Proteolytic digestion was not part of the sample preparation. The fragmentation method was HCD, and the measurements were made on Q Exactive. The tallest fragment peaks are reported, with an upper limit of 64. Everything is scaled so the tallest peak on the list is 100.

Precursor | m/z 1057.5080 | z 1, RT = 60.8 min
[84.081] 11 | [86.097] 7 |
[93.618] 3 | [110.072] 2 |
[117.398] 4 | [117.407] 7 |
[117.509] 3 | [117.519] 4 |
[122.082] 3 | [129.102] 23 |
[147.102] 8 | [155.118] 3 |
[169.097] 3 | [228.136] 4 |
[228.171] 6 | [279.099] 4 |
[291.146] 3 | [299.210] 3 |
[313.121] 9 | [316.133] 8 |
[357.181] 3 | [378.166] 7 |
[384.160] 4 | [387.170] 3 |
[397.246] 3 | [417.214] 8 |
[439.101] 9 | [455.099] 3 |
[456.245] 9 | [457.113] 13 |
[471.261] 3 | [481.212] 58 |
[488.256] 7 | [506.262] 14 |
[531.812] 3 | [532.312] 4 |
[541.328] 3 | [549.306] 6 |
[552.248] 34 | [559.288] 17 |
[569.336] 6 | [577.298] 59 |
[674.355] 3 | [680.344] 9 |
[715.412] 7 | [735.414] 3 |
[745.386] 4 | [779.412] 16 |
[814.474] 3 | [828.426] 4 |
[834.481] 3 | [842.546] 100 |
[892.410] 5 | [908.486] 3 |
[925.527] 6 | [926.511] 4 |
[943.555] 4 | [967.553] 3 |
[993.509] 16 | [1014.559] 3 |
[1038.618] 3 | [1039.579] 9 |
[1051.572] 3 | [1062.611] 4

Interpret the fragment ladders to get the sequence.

The neutral mass is 1056.501 Da for the 1+ precursor at m/z 1057.5080.

y series, C-terminal end first, starting from the mass of water plus a proton (19.018):
y2 313.121: +294.103 = tentatively F + M(+15.99), or M + Y, order unknown
y3 384.160: +71.039 = A
y4 481.212: +97.052 = P
y5 552.248: +71.036 = A
y6 680.344: +128.096 = K
y7 779.412: +99.068 = V
From the final y ion to the whole peptide (MH+): 278.10 = tentatively D + Y, or F + M, order unknown

The b series goes from the N-terminus, and its starting value is a proton (1.007):
b2 279.099: +278.092 = tentatively D + Y, or F + M, or M + M(+15.99), order unknown
b3 378.166: +99.067 = V
b4 506.262: +128.096 = K
b5 577.298: +71.036 = A
b6 674.355: +97.057 = P
b7 745.386: +71.031 = A
b8 892.410: +147.024 = M(+15.99)
Remaining mass between the last b ion and MH+ - H2O: 147.09 = F

Together the steps give [gap 278.092]VKAPAM(ox)F, with each open stretch written as its mass.

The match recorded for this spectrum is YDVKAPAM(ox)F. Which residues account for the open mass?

- YD: calculated 278.090, observed 278.092
Calculated mass 1056.495 Da; observed 1056.501 Da.

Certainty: almost certain
Marked peaks: 577.298 = b5 | 481.212 = y4 | 552.248 = y5 | 559.288 = b5-H2O | 779.412 = y7 | 993.509 = precursor-CH4SO | 506.262 = b4 | 84.081 = Imm-K-NH3 | 680.344 = y6 | 313.121 = y2 | 316.133 = int PAM(ox) | 417.214 = y4-CH4SO | 378.166 = b3 | 715.412 = y7-CH4SO | 488.256 = b4-H2O | 228.171 = int VK | 549.306 = a5 | 892.410 = b8 | 745.386 = b7 | 828.426 = b8-CH4SO | 279.099 = b2 | 384.160 = y3 | 674.355 = b6 | 299.210 = int VKA | 387.170 = int APAM(ox) | 169.097 = int AP